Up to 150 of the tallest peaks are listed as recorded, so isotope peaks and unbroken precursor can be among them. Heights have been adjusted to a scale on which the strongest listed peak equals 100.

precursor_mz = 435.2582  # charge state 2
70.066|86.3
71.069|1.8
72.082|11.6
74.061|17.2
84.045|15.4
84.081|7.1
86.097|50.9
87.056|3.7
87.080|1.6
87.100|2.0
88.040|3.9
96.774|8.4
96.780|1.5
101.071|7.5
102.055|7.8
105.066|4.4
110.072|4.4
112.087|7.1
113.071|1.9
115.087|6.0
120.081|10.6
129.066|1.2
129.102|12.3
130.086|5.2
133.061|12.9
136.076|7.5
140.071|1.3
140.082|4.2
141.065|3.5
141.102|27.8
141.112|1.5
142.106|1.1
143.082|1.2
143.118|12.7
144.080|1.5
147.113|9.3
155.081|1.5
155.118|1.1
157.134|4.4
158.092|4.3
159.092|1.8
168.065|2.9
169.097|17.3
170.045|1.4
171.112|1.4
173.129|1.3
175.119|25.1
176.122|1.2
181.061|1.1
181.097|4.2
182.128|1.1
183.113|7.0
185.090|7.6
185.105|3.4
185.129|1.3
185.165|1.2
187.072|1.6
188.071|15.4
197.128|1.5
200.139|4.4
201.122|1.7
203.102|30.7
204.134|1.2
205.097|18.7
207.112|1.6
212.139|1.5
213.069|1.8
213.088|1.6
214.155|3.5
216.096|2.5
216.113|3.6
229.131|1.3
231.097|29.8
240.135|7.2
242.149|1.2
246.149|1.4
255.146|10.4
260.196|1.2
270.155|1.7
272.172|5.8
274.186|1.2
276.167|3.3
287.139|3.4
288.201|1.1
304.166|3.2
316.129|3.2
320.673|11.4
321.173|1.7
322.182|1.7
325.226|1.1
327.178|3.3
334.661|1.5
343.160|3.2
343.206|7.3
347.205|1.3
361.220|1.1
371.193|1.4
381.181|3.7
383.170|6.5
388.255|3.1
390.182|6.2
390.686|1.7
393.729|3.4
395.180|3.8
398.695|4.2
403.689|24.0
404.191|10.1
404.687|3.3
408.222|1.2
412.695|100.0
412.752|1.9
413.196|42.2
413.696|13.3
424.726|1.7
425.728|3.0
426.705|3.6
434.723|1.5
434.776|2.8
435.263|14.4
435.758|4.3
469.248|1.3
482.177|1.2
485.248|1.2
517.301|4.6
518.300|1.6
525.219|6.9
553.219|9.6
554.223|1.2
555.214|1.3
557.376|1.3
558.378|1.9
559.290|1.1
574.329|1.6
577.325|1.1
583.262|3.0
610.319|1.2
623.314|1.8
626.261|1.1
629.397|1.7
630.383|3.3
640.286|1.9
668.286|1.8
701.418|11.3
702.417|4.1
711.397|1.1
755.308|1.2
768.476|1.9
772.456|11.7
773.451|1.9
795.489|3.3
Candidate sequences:
1) PAAIEQLK	fairly high
Modified residues: none
Calculated mass: 868.5018 Da
Precursor mass error: +0.0 ppm
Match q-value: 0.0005
Observed mass: 868.502 Da
Order not fixed by the main ion series: none
Interpreted peaks:
* 70.066 = imm(P)
* 71.069 = imm(P) isotope
* 84.045 = imm(E-H2O)
* 84.081 = imm(K-NH3)
* 86.097 = imm(L/I)
* 87.100 = imm(L/I) isotope
* 101.071 = imm(Q)
* 102.055 = imm(E)
* 129.102 = y1-H2O
* 130.086 = y1-NH3
* 141.102 = a2
* 142.106 = a2 isotope
* 147.113 = y1
* 169.097 = b2
* 212.139 = a3
* 240.135 = b3
* 260.196 = y2
* 371.193 = internal IEQ
* 388.255 = y3
* 517.301 = y4
* 518.300 = y4 isotope
* 610.319 = b6
* 630.383 = y5
* 701.418 = y6
* 702.417 = y6 isotope
* 772.456 = y7

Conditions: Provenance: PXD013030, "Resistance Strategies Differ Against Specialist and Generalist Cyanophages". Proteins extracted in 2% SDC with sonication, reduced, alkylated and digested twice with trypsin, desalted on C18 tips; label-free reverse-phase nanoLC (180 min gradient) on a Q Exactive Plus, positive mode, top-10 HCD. Recorded for this sample: organism: Synechococcus; treatment: cyanophage infection. Protein digestion was performed with trypsin. The data were collected using HCD fragmentation.